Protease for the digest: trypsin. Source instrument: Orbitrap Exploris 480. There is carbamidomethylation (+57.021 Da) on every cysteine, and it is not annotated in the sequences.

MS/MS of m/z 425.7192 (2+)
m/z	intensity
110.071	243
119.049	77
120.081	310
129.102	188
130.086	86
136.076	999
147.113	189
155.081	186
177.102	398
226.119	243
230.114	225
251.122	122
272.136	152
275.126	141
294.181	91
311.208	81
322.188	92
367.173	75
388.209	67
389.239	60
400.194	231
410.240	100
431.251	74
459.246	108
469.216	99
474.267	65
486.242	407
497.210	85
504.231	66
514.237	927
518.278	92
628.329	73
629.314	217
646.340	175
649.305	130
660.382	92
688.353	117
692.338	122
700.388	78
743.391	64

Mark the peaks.
y1 +K = 147.11; y3 +LE = 389.24; y4 +E = 518.28; y5 +Q = 646.34; y1-H2O = 129.10; y1-NH3 = 130.09; y5-H2O = 628.33; y5-NH3 = 629.31; y6-H2O^2 = 388.21; a2 = 177.10; immonium F = 120.08

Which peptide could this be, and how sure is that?
GFQELEK (confident)

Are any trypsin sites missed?
None.

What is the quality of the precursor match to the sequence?
Using the theoretical m/z of 425.7189, one obtains an error of +0.7 ppm.

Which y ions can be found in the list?
y1, y3, y4 and y5.